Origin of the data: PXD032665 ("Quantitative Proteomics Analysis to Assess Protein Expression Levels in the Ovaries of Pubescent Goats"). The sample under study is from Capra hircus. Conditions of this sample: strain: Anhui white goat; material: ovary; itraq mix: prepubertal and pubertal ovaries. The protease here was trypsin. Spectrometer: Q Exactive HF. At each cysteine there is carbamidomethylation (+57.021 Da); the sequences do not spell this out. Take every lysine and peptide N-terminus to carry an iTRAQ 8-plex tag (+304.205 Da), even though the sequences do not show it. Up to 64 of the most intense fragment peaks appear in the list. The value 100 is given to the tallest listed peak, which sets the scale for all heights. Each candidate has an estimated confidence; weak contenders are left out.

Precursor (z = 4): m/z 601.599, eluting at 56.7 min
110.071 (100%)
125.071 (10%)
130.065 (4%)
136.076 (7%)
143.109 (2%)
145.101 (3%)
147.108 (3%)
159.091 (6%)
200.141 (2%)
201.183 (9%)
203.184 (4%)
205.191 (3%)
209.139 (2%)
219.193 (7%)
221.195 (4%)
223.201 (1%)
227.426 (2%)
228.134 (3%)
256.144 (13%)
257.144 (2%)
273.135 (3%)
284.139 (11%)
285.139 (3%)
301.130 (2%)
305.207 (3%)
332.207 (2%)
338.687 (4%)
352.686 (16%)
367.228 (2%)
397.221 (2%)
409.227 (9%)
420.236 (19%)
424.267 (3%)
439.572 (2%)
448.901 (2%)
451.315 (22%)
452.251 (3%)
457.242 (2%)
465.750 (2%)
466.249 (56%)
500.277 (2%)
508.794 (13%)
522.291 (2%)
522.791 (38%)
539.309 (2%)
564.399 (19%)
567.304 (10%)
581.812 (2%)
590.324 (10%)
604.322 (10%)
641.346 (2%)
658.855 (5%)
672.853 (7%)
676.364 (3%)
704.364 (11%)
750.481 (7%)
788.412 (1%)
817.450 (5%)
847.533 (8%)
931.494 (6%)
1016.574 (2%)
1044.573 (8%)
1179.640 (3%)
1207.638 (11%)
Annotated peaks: 110.071 Imm-H | 136.076 Imm-Y | 159.091 Imm-W | 200.141 int. IN-CO | 228.134 int. IN | 256.144 int. PW-CO | 273.135 int. YH-CO | 284.139 int. PW | 301.130 int. YH | 352.686 b3 2+ | 367.228 y3-NH3 2+ | 397.221 int. LPW | 409.227 b4 2+ | 420.236 b1 | 424.267 y4 2+ | 448.901 b8 3+ | 451.315 y1 | 457.242 b5-H2O 2+ | 466.249 b5 2+ | 522.791 b6 2+ | 539.309 a2 | 564.399 y2 | 567.304 b2 | 604.322 b7 2+ | 672.853 b8 2+ | 676.364 a3 | 704.364 b3 | 750.481 y3 | 817.450 b4 | 847.533 y4 | 931.494 b5 | 1016.574 a6 | 1044.573 b6 | 1179.640 a7 | 1207.638 b7
Hits:
- DFHINLYHVLPWLK - 0.99
Modified residues: only the fixed ones
Intensity explained: 79%
Backbone bonds with an ion: 12 of 13
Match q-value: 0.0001
Stretches of unproven order: V9-L10